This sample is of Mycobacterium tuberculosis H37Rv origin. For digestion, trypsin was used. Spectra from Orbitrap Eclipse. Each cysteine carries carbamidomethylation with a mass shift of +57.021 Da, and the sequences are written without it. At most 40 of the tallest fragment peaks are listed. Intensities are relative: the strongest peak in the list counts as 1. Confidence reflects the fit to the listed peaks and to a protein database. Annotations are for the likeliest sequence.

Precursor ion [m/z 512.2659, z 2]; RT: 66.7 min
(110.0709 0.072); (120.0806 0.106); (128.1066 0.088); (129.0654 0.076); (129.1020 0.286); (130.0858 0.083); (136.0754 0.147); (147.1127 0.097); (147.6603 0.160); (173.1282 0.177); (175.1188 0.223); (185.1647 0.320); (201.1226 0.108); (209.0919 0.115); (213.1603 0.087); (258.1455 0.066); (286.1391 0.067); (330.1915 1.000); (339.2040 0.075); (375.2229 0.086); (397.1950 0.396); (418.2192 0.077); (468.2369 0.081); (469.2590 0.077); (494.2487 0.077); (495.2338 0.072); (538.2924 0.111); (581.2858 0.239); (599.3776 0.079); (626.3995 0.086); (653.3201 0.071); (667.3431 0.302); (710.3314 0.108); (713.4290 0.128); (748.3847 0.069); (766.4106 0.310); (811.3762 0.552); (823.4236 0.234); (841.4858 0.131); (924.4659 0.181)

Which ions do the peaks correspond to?
y1+ +R (175.1188) | y3+ +GW (418.2192) | y4+ +Y (581.2858) | y5+ +E (710.3314) | y6+ +T (811.3762) | y7+ +L (924.4659) | b2+ +VL (213.1603) | a2+ (185.1647) | imm Y (136.0754)

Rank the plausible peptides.
VLTEYGWR, 99%
Another precursor seems to contribute: VTGLDYLDK (2+, m/z 512.27): y1+ (147.1127) | b2+ (201.1226) | b3+ (258.1455) | y3+ (375.2229) | y4+ (538.2924) | y5+ (653.3201) | y7+ (823.4236)